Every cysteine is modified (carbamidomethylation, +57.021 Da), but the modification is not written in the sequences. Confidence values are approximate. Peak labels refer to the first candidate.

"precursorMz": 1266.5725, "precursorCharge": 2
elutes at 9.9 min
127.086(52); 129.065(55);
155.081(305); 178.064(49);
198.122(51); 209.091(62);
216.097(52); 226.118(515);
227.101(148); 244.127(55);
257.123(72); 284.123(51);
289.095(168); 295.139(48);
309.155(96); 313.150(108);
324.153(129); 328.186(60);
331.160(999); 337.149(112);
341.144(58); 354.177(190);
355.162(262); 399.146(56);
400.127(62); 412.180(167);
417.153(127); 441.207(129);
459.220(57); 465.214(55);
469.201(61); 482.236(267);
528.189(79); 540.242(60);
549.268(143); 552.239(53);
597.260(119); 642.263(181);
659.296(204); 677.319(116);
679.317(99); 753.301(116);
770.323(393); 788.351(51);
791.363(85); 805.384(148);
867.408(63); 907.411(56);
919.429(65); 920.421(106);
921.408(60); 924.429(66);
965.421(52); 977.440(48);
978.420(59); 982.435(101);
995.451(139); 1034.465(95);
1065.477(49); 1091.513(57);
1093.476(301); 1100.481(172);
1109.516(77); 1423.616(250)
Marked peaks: 331.160 (y4) | 459.220 (y5 +Q) | 1100.481 (y10) | 1423.616 (y13 +PPE) | 328.186 (b3 +VDL) | 867.408 (b9) | 924.429 (b10 +G) | 1109.516 (b13 +AGG) | 216.097 (y3-H2O) | 313.150 (y4-H2O) | 441.207 (y5-H2O) | 907.411 (b10-NH3) | 1091.513 (b13-H2O) | 226.118 (int(PGA)) | 257.123 (int(QGA)) | 284.123 (int(GPE)) | 309.155 (int(GGPP)) | 324.153 (int(PPE)) | 337.149 (int(PEQ-H2O)) | 341.144 (int(GGPE)) | 354.177 (int(PQQ)) | 355.162 (int(PEQ)) | 412.180 (int(GPEQ)) | 417.153 (int(QQC)) | 482.236 (int(PQQQ)) | 540.242 (int(PEQGAG)) | 549.268 (int(PPEPQ)) | 642.263 (int(PQQQC)) | 677.319 (int(PPEPQQ)) | 770.323 (int(PQQQCQ))
Potential peptides:
#1 VDLAGGPEQGAGGPPEPQQQCQPGAS, probability 0.90
Mods: only the fixed ones | Error: -1.7 ppm | Bonds covered: 7 of 25 | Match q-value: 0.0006 | Residues whose order the peaks leave open: V1-L3, A4-Q9, A11-G13, P14-E16, P17-C21, P23-S26

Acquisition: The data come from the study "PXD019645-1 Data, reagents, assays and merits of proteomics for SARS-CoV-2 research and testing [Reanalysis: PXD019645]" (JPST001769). Peptides were produced with trypsin as the protease. Recorded on Orbitrap Fusion Lumos.